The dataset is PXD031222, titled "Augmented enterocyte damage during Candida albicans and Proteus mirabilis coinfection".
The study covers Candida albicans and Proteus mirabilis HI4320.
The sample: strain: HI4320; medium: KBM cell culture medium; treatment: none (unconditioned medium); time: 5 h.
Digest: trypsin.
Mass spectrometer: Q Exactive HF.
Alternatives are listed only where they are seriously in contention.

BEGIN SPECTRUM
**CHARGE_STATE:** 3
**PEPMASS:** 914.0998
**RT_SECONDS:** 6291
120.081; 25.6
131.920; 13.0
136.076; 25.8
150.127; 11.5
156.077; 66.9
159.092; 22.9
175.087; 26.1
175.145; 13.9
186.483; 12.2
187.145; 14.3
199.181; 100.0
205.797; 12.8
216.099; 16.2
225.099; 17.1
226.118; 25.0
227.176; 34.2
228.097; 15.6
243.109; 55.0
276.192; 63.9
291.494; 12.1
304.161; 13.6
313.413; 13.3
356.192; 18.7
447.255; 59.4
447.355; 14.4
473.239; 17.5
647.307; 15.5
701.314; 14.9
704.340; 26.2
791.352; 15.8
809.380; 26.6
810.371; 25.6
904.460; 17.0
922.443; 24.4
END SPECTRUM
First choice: IIEQGDNHHFTAPQTEAFANYLSH 90%
Chemical formula: C122H174N34O39 | Calculated monoisotopic mass: 2739.2677 Da | Mass error: +3.6 ppm | Explained intensity: 47% | Backbone bonds with an ion: 6 of 23 | Protein: Arginine transport ATP-binding protein ArtP (artP, B4ET21) | Location: 219-242 | Taxon: Proteus mirabilis | Precursor neutral mass: 2739.278 Da
Interpreted peaks: 120.081 (imm(F)), 136.076 (imm(Y)), 156.077 (y1), 199.181 (a2), 225.099 (y2-H2O), 226.118 (int(PQ)), 227.176 (b2), 243.109 (y2), 356.192 (y3), 704.340 (y6), 922.443 (y8)